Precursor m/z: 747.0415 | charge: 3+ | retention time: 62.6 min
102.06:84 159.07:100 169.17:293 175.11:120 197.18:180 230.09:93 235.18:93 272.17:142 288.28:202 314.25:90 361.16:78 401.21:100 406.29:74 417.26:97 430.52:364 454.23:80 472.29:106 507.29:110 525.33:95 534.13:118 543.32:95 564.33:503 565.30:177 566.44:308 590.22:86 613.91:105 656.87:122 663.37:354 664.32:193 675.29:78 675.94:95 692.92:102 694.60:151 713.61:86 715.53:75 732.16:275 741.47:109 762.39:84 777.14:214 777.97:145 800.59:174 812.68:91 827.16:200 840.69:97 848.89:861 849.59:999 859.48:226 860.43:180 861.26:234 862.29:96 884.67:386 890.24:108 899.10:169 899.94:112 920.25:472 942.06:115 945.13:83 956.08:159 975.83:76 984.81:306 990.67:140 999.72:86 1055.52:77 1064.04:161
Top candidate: TGLEAAPHLTC[Carbamidomethyl]IDATRDELR
Match confidence: 99%
Chemical formula: C93H155N29O33S; Precursor error: -1.6 ppm; Backbone bonds with an ion: 12 of 19; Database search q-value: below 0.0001; Order not fixed by the main ion series: T10-D17
Ions assigned:
- 848.89: y14^2+
- 920.25: y16^2+
- 884.67: y15^2+
- 566.44: y14^3+
- 984.81: y17^2+
- 732.16: y12^2+
- 288.28: y2
- 800.59: y13^2+
- 694.60: y18^3+
- 272.17: b3
- 656.87: y17^3+
- 175.11: y1
- 534.13: y13^3+
- 472.29: b5
- 613.91: y16^3+
- 159.07: b2
- 401.21: b4
- 417.26: y3
- 543.32: b6
- 525.33: b6-18
- 713.61: y19^3+
- 590.22: y15^3+
- 454.23: b5-18
- 675.29: y11^2+

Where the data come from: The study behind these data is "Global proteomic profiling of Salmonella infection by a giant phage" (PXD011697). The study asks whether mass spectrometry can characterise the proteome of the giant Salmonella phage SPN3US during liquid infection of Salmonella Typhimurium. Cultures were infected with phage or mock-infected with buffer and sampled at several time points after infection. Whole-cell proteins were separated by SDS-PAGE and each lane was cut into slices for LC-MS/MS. Sample details: organism: Salmonella enterica serovar Typhimurium; material: cells; medium: M9CA medium with glucose. The peptides come from proteins digested with trypsin. Spectra from Orbitrap Fusion Lumos. Fragments were measured at unit resolution, so match them within 0.5 m/z.